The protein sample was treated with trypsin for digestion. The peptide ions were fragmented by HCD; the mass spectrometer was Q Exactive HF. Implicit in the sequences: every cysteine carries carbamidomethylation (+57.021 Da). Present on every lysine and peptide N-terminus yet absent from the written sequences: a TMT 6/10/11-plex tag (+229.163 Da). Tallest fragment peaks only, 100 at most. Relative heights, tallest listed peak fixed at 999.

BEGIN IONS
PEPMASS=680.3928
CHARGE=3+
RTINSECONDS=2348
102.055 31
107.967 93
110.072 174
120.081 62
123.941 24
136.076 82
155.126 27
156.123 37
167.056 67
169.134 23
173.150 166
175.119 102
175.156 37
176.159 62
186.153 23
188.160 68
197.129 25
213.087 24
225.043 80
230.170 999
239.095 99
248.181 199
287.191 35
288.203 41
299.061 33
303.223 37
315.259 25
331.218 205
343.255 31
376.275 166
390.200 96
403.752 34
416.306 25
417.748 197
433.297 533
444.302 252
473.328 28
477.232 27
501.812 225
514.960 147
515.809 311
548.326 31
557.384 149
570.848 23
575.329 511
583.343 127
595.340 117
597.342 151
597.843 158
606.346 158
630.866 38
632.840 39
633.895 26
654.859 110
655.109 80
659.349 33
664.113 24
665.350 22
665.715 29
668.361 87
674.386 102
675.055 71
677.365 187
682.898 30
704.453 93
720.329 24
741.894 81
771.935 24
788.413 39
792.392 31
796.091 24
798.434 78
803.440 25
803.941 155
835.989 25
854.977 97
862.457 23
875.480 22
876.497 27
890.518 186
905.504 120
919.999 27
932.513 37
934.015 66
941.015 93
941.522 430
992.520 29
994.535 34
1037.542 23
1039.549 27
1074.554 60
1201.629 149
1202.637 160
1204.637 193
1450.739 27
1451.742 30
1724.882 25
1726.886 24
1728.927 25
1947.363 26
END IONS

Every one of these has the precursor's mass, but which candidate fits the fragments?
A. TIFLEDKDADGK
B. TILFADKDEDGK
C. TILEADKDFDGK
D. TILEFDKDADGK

B, which is TILFADKDEDGK.

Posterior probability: 99%
Interpreted peaks: imm E (102.055), imm F (120.081), tag ion (230.170), a1 (303.223), b1 (331.218), y1 (376.275), a2 (416.306), y2 (433.297), b2 (444.302), y3 (548.326), b3 (557.384), y6++ (575.329), y7++ (632.840), y4-H2O (659.349), y8++ (668.361), prec-H2O+++ (674.386), y4 (677.365), b4 (704.453), y9++ (741.894), y5 (792.392), y10++ (798.434), b10++ (803.941), y11++ (854.977), b6 (890.518)